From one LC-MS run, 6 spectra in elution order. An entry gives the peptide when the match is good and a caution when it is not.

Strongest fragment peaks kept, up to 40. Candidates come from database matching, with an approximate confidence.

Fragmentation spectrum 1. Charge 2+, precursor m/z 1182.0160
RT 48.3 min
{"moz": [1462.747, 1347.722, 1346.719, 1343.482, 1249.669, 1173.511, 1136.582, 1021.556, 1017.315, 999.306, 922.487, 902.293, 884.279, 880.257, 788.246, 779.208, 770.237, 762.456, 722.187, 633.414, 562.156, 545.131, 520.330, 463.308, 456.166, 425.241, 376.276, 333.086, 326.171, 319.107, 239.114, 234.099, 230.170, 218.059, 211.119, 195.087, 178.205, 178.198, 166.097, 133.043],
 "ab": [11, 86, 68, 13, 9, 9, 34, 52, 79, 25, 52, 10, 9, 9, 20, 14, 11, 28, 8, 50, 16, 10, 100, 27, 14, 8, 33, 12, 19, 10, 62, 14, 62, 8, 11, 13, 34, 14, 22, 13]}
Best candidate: HTGC[Carbamidomethyl]C[Carbamidomethyl]GDNDPIDVC[Carbamidomethyl]EIGSK[TMT6plex], almost certain
Mods: carbamidomethylation on C4, carbamidomethylation on C5, carbamidomethylation on C14 and a TMT 6/10/11-plex tag on K19 | Cleavages seen: 14 of 18
Interpreted peaks: 133.04 is C(cam) immonium | 211.12 is a2 | 218.06 is internal-GC[Carbamidomethyl] | 230.17 is intact tag | 239.11 is b2 | 319.11 is internal-TGC[Carbamidomethyl] | 326.17 is internal-DPI | 333.09 is internal-C[Carbamidomethyl]GD | 376.28 is y1 | 425.24 is internal-PIDV | 456.17 is b4 | 463.31 is y2 | 520.33 is y3 | 633.41 is y4 | 762.46 is y5 | 770.24 is b7-H2O | 788.25 is b7 | 884.28 is b8-H2O | 902.29 is b8 | 922.49 is y6 | 999.31 is b9-H2O | 1017.32 is b9 | 1021.56 is y7 | 1136.58 is y8 | 1173.51 is parent-NH3²⁺ | 1249.67 is y9 | 1346.72 is y10 | 1347.72 is y10 isotope

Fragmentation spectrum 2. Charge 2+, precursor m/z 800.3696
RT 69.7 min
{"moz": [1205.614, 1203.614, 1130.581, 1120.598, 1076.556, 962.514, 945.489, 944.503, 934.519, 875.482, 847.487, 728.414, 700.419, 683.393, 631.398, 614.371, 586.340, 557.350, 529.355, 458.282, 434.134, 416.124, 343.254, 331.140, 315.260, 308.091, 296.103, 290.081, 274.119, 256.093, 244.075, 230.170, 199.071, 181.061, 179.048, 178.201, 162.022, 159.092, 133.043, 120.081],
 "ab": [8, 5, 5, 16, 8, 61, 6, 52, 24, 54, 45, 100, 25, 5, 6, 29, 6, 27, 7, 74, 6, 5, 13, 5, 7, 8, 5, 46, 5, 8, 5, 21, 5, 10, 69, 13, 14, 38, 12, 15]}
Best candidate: [TMT6plex]-LDVGNFSWGSEC[Carbamidomethyl], almost certain
Mods: a TMT 6/10/11-plex tag on the N-terminus and carbamidomethylation on C12 | Cleavages seen: 10 of 11 | Cleavage: one end was not made by the enzyme
Interpreted peaks: 120.08 is F immonium | 133.04 is C(cam) immonium | 159.09 is W immonium | 179.05 is y1 | 230.17 is intact tag | 274.12 is internal-SW | 290.08 is y2-H2O | 308.09 is y2 | 315.26 is a1 | 331.14 is internal-SWG | 343.25 is b1 | 434.13 is y4-H2O | 458.28 is b2 | 529.36 is a3 | 557.35 is b3 | 614.37 is b4 | 700.42 is a5 | 728.41 is b5 | 847.49 is a6 | 875.48 is b6 | 934.52 is a7 | 944.50 is b7-H2O | 945.49 is b7-NH3 | 962.51 is b7 | 1130.58 is b8-H2O | 1205.61 is b9

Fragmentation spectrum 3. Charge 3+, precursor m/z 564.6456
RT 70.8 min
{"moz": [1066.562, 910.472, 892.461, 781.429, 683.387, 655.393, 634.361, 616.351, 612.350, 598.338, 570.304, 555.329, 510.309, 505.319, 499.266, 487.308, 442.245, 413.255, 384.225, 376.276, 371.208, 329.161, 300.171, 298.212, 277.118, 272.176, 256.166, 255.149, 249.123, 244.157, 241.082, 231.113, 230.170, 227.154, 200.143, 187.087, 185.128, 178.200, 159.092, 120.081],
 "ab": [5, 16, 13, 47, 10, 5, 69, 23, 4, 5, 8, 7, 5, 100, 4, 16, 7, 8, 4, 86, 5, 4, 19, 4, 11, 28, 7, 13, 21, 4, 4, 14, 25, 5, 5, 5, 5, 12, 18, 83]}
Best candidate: WLLAAAGVEFEEK[TMT6plex], almost certain
Mods: a TMT 6/10/11-plex tag on K13 | Cleavages seen: 10 of 12
Interpreted peaks: 120.08 is F immonium | 159.09 is W immonium | 185.13 is internal-LA | 230.17 is intact tag | 244.16 is y2-H2O²⁺ | 249.12 is internal-EF-CO | 256.17 is internal-LAA | 272.18 is a2 | 277.12 is internal-EF | 298.21 is internal-LLA | 300.17 is b2 | 376.28 is y1 | 413.26 is b3 | 487.31 is y2-H2O | 505.32 is y2 | 555.33 is b5 | 616.35 is y3-H2O | 634.36 is y3 | 655.39 is a7 | 683.39 is b7 | 781.43 is y4 | 892.46 is y5-H2O | 910.47 is y5 | 1066.56 is y7

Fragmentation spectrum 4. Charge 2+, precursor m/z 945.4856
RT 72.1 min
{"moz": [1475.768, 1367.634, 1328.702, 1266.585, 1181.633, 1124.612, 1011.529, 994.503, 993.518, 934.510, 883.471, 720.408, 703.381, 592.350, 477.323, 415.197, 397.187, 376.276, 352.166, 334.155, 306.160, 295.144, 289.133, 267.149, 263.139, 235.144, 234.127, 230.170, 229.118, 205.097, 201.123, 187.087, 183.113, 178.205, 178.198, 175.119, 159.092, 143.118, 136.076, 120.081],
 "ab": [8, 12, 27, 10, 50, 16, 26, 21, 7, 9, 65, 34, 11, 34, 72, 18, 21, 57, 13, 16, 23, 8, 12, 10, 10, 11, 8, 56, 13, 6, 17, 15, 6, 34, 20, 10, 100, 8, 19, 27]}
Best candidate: EVWFFGLQYQDTK[TMT6plex], almost certain
Mods: a TMT 6/10/11-plex tag on K13 | Cleavages seen: 11 of 12
Interpreted peaks: 120.08 is F immonium | 136.08 is Y immonium | 159.09 is W immonium | 201.12 is a2 | 205.10 is internal-FG | 229.12 is b2 | 230.17 is intact tag | 267.15 is internal-FF-CO | 295.14 is internal-FF | 306.16 is internal-WF-CO | 334.16 is internal-WF | 352.17 is internal-FFG | 376.28 is y1 | 397.19 is b3-H2O | 415.20 is b3 | 477.32 is y2 | 592.35 is y3 | 703.38 is y4-NH3 | 720.41 is y4 | 883.47 is y5 | 993.52 is y6-H2O | 994.50 is y6-NH3 | 1011.53 is y6 | 1124.61 is y7 | 1181.63 is y8 | 1328.70 is y9 | 1475.77 is y10

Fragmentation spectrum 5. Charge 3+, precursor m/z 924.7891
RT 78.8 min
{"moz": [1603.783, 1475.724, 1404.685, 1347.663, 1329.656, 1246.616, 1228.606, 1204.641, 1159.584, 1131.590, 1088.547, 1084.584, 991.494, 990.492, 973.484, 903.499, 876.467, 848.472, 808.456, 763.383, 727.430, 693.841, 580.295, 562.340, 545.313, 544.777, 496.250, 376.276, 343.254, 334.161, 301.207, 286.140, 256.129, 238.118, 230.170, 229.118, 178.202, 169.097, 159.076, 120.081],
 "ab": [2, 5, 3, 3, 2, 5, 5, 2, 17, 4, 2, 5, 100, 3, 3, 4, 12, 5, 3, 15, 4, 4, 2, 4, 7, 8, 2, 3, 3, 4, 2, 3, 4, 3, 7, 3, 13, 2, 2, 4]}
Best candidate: [TMT6plex]-AFGVGFILDYGVEEDLSPEEAER selected as M+1, about even
Interpreted peaks: 120.08 is F immonium | 230.17 is intact tag | 301.21 is b1 | 808.46 is b6

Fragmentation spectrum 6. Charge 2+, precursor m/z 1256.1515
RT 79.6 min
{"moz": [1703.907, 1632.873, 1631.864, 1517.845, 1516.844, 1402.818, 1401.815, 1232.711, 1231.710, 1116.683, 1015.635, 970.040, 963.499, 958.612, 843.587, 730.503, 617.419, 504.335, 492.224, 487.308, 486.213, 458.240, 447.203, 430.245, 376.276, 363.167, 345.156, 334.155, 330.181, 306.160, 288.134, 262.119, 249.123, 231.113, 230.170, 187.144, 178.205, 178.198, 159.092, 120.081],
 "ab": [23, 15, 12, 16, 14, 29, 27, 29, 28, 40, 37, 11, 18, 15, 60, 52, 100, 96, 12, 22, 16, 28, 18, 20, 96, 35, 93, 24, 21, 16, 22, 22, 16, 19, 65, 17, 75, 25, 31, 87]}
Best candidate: GGFTIFWADDGLDTGDLLLQK[TMT6plex], almost certain
Mods: a TMT 6/10/11-plex tag on K21 | Cleavages seen: 14 of 20
Interpreted peaks: 120.08 is F immonium | 159.09 is W immonium | 230.17 is intact tag | 231.11 is internal-FT-H2O | 249.12 is internal-FT | 262.12 is b3 | 306.16 is internal-FW-CO | 334.16 is internal-FW | 345.16 is b4-H2O | 363.17 is b4 | 376.28 is y1 | 458.24 is b5-H2O | 487.31 is y2-NH3 | 504.34 is y2 | 617.42 is y3 | 730.50 is y4 | 843.59 is y5 | 958.61 is y6 | 1015.64 is y7 | 1116.68 is y8 | 1231.71 is y9 | 1232.71 is y9 isotope | 1401.82 is y11 | 1402.82 is y11 isotope | 1516.84 is y12 | 1517.85 is y12 isotope | 1631.86 is y13 | 1632.87 is y13 isotope

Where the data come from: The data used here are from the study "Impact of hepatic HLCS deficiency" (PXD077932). The sample was prepared from Mus musculus. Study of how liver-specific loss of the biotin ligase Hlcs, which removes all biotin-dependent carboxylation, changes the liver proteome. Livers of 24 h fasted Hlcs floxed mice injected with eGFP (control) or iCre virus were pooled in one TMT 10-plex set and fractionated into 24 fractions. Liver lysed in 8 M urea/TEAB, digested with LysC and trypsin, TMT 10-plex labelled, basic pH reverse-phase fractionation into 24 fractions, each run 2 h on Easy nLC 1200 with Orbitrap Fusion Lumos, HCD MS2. The sample: run type: fraction series; material: liver; genotype: Hlcs floxed; time: 24 h fasted; tmt mix: eGFP-injected control and iCre-injected Hlcs liver knockout; fraction: 5. The peptides result from digestion with trypsin. Run on Orbitrap Fusion Lumos, fragmented with HCD.